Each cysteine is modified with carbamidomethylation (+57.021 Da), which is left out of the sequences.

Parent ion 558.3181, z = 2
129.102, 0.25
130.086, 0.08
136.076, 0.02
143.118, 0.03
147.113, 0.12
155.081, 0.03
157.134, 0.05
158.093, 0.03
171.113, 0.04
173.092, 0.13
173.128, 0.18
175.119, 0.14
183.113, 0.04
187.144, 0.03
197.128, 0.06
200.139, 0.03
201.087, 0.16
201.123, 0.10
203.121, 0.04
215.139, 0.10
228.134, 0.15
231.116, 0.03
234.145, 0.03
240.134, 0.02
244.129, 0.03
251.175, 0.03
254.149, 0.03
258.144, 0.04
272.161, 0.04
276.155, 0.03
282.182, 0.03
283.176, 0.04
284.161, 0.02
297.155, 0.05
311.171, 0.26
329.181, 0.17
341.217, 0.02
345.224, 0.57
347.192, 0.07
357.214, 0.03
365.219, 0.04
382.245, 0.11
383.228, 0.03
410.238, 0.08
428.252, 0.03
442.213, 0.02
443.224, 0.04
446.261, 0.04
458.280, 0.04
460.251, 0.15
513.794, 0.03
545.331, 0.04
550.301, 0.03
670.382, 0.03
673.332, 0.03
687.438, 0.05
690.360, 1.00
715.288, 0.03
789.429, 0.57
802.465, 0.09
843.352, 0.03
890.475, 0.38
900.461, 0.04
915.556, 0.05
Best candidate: AEIDKLVAEK 0.99
Matched intensity: 22%; Protein's organism: Cupriavidus metallidurans; Precursor neutral mass: 1114.622 Da; Specificity: one end was not made by the enzyme; Stretches of unproven order: A1-E2, K5-L6
Peak annotations:
ion	m/z
y1-H2O	129.102
y3-H2O	329.181
b2	201.087
a2	173.092
y1	147.113
y7	802.465
y1-NH3	130.086
y3	347.192
y8	915.556
y6	687.438
y2-H2O	258.144
y8 2+	458.280
y4	446.261
b6	670.382
y9-H2O 2+	513.794
y4-H2O	428.252
y2	276.155

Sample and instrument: Derived from Cupriavidus metallidurans CH34. Sample conditions: medium: Tris-buffered mineral salt medium with sodium gluconate. Cleaved with trypsin. Spectra were acquired by HCD fragmentation; the instrument was Orbitrap Exploris 480.